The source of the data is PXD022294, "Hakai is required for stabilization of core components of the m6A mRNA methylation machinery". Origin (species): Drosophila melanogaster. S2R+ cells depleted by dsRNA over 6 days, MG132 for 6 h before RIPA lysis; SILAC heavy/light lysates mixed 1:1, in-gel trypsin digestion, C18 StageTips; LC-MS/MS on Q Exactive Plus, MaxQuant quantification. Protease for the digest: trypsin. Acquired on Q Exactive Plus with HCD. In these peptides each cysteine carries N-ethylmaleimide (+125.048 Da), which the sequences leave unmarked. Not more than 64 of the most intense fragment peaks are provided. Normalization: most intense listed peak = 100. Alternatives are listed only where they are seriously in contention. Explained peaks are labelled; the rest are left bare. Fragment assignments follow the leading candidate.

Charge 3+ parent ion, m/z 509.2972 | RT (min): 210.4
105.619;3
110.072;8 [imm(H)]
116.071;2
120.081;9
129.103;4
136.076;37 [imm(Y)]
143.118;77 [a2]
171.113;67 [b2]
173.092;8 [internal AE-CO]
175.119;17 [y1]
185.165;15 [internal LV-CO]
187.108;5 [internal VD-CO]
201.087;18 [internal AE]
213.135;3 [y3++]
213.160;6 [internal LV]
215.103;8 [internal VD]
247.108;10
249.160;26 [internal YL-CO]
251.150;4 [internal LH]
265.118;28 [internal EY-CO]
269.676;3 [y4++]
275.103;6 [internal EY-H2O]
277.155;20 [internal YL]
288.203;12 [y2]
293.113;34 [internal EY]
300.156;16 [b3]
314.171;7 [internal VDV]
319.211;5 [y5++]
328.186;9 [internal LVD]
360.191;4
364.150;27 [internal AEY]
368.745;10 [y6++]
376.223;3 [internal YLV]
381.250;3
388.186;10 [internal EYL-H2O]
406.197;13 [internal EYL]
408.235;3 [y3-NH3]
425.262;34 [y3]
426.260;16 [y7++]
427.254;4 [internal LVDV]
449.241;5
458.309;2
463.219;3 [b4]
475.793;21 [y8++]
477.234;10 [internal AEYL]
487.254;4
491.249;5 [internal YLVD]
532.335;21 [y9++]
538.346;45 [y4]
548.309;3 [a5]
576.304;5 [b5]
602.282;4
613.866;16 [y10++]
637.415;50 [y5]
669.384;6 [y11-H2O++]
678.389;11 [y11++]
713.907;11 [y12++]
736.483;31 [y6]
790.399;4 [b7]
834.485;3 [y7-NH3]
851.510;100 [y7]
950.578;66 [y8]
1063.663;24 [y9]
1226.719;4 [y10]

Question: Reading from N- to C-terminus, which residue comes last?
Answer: R (arginine).

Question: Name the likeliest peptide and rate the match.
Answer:
1) VAEYLVDVVLHIR, secure, 99%

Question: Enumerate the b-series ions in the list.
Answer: b2, b3, b4, b5 and b7.